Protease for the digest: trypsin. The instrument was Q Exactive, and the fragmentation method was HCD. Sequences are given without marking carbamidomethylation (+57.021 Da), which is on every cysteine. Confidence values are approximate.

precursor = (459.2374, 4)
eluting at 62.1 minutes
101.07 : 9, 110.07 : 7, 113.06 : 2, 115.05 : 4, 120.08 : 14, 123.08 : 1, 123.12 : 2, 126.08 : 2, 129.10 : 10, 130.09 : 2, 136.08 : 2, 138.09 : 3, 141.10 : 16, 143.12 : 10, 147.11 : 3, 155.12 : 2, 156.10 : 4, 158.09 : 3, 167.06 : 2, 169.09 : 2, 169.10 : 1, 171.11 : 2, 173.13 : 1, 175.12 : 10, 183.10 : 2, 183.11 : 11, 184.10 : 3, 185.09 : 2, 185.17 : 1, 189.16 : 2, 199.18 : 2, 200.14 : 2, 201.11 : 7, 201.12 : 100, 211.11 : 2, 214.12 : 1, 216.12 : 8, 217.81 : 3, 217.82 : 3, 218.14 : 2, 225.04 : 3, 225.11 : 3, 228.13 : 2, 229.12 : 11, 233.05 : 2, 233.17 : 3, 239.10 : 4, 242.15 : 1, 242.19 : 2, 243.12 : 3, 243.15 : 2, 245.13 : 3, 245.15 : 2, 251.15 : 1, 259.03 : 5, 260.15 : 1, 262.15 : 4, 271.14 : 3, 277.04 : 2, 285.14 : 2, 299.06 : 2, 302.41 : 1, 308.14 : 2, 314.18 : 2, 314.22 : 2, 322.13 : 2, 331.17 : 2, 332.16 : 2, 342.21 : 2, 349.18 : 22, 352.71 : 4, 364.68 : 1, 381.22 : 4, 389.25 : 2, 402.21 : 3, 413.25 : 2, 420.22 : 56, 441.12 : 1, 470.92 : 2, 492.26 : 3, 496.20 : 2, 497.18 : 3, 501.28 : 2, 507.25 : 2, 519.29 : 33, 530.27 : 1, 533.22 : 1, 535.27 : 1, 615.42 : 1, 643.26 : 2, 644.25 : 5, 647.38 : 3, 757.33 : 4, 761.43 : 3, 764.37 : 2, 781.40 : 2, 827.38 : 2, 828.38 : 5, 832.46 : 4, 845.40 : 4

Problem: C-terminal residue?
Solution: R, arginine.

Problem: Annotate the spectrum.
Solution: 175.12 = y1, 262.15 = y2, 349.18 = y3, 420.22 = y4, 519.29 = y5, 260.15 = y5²⁺, 761.43 = y6, 381.22 = y6²⁺, 832.46 = y7, 229.12 = b2, 158.09 = y1-NH3, 245.13 = y2-NH3, 331.17 = y3-H2O, 332.16 = y3-NH3, 402.21 = y4-H2O, 501.28 = y5-H2O, 211.11 = b2-H2O, 201.12 = a2, 143.12 = int(VA-CO), 171.11 = int(VA), 242.15 = int(LQ), 285.14 = int(HF), 314.18 = int(AK[+114.0429]), 314.22 = int(K[+114.0429]V-CO), 342.21 = int(K[+114.0429]V), 413.25 = int(AK[+114.0429]V), 533.22 = int(TM[+15.9949]HF), 101.07 = immonium Q, 110.07 = immonium H, 120.08 = immonium F

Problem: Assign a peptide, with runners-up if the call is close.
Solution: DLQTM[+15.9949]HFLAK[+114.0429]VASSR
Probability correct: 99%
Other candidates: nothing close